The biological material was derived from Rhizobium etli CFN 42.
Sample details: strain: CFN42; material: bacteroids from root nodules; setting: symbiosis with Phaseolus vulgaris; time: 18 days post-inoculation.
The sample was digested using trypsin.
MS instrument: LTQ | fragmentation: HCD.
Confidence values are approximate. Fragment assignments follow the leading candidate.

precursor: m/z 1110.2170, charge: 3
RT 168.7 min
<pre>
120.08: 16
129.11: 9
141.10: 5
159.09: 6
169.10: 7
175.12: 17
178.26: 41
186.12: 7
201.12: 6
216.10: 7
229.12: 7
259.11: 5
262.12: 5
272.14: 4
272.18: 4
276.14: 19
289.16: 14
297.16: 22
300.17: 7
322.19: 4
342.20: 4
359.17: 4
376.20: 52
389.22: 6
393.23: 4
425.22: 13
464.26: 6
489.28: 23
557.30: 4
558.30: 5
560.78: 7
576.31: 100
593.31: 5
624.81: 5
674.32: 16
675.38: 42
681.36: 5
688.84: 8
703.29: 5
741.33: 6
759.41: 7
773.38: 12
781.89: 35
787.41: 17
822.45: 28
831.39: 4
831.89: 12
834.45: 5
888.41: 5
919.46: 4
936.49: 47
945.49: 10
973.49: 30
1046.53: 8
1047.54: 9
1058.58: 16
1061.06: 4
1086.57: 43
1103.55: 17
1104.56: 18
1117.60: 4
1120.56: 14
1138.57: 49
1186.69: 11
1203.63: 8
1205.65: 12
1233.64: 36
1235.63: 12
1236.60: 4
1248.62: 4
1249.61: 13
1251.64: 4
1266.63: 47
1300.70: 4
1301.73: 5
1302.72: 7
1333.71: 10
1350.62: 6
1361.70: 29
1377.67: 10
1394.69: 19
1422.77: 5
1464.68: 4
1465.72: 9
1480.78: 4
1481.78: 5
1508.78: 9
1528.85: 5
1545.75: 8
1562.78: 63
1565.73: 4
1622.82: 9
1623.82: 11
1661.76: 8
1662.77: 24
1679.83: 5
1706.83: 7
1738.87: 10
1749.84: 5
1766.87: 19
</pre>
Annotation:
120.08	imm F
141.10	int. PA-CO
159.09	imm W
169.10	int. PA
175.12	y1
201.12	int. SL
262.12	int. FN
272.14	y2-NH3
272.18	int. IW-CO
276.14	int. FQ
289.16	y2
297.16	int. PAQ
300.17	int. IW
359.17	y3-NH3
376.20	y3
389.22	int. LFQ
425.22	int. PAQQ
489.28	y4
558.30	y5-H2O
560.78	y9-H2O²⁺
576.31	y5
624.81	y10-H2O²⁺
674.32	b7
675.38	y6
681.36	b12²⁺
688.84	y11-H2O²⁺
741.33	int. PAQQW[+15.9949]N
759.41	a8
773.38	y13-NH3²⁺
781.89	y13²⁺
787.41	b8
822.45	y7
919.46	y8-NH3
936.49	y8
945.49	a9
973.49	b9
1058.58	a10
1086.57	b10
1120.56	y9-H2O
1138.57	y9
1205.65	a11
1233.64	b11
1248.62	y10-H2O
1249.61	y10-NH3
1266.63	y10
1333.71	a12
1361.70	b12
1377.67	y11-NH3
1394.69	y11
1465.72	y12
1480.78	a13
1481.78	a13 13C
1508.78	b13
1545.75	y13-NH3
1562.78	y13
1622.82	b14
1623.82	b14 13C
1679.83	b15
1706.83	y15
1738.87	a16
1749.84	b16-NH3
1766.87	b16
Proposed peptides:
1. GTSTGNRIWLFQFNGSPAQQW[+15.9949]NFVSLSNR (90%)
Modified residues: oxidation on W21 | Elemental formula: C149H218N44O44 | Monoisotopic mass: 3327.6174 Da | From protein: Hypothetical conserved protein (RHE_PA00136, Q2K2M2) | Residues: 112-140 | Precursor neutral mass: 3327.629 Da | Residues whose order the peaks leave open: G1-R7